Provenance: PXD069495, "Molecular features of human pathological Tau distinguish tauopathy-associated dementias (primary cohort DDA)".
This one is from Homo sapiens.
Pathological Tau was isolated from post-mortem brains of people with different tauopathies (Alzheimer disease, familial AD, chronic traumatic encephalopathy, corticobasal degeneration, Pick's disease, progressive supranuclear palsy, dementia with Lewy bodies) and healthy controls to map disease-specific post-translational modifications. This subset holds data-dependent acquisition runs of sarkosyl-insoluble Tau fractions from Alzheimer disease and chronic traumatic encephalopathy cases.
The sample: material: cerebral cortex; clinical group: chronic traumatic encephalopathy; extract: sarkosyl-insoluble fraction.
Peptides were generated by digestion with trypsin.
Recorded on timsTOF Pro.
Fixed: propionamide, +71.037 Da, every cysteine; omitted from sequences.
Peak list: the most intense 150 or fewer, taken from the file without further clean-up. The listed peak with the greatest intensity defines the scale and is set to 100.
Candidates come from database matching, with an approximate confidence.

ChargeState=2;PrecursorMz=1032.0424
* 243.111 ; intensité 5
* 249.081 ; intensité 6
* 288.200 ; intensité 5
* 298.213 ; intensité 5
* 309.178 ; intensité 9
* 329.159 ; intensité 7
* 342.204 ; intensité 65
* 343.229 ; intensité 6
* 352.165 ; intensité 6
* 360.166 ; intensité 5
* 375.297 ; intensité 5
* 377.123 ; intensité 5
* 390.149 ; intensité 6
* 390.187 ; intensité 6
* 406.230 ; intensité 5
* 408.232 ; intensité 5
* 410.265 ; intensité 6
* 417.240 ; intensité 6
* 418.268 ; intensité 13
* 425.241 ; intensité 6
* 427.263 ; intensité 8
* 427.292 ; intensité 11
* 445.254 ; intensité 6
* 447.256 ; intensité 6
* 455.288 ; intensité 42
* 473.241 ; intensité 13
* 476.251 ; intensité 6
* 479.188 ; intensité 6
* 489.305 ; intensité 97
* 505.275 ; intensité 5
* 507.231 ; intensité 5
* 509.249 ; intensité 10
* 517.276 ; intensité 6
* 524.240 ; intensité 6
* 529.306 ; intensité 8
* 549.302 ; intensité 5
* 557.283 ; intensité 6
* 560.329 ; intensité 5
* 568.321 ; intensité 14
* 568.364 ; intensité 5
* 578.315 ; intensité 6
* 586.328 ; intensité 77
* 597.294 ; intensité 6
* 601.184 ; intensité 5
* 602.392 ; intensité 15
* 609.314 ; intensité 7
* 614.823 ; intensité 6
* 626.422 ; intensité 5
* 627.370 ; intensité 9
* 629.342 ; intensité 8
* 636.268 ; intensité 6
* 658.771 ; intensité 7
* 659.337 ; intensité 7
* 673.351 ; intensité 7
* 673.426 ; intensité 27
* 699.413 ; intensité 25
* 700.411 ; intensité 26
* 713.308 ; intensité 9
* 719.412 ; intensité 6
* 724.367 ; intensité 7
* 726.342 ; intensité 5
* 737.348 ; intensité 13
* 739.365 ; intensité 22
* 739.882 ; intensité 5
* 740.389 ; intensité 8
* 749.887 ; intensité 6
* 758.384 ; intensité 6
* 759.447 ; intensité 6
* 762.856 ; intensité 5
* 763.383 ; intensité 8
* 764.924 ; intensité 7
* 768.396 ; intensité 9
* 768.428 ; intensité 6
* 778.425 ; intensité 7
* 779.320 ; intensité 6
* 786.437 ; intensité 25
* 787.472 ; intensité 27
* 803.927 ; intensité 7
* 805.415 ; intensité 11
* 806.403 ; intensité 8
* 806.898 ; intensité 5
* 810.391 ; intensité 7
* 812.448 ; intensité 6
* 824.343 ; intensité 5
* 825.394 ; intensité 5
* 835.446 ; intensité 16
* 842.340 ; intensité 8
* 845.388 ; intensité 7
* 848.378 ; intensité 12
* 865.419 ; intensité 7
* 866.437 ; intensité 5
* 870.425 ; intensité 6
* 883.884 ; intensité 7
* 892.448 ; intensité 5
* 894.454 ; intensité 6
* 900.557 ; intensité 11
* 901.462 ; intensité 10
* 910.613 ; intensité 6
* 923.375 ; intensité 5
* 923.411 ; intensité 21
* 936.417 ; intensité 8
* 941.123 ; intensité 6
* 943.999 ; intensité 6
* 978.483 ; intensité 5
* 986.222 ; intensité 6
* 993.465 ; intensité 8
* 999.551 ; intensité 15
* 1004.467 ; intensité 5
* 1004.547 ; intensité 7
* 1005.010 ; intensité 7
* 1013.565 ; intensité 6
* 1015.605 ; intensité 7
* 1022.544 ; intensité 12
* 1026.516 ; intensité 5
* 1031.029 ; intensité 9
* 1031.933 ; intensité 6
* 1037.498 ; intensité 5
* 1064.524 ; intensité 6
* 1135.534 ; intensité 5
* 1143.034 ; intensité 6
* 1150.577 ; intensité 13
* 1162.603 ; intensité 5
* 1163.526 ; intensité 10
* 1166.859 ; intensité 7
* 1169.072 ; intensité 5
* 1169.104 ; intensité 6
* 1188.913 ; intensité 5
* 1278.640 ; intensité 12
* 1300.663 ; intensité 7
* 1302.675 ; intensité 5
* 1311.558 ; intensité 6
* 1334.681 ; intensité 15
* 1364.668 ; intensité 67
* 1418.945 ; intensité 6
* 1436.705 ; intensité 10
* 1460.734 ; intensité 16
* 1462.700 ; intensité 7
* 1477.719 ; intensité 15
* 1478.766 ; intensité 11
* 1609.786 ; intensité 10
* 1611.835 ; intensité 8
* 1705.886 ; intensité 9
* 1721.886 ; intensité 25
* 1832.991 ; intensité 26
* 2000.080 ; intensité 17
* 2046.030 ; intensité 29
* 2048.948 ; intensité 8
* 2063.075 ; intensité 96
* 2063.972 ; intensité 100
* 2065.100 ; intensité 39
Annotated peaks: 342.204 is b3, 343.229 is y3-H2O, 418.268 is y4, 427.292 is a4, 455.288 is b4, 489.305 is y5, 568.321 is b5-H2O, 586.328 is b5, 602.392 is y6, 673.426 is y7, 699.413 is b6, 768.428 is b7-H2O, 786.437 is b7, 787.472 is y8, 900.557 is y9, 901.462 is b8, 1135.534 is a10, 1162.603 is y11, 1163.526 is b10, 1364.668 is y13, 1460.734 is y14-NH3, 1721.886 is y16, 2063.075 is precursor
Potential peptides:
1. DILLMLSDM[+15.9949]DINAIAGTLK - 0.99
Mods: oxidation on M9; Chemical formula: C89H155N21O30S2; Theoretical neutral mass: 2062.0690 Da; Mass error: +0.6 ppm; Intensity explained: 38%; Cleavages seen: 12 of 18; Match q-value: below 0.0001; Protein match: Active breakpoint cluster region-related protein (ABR, Q12979); Location: 704-722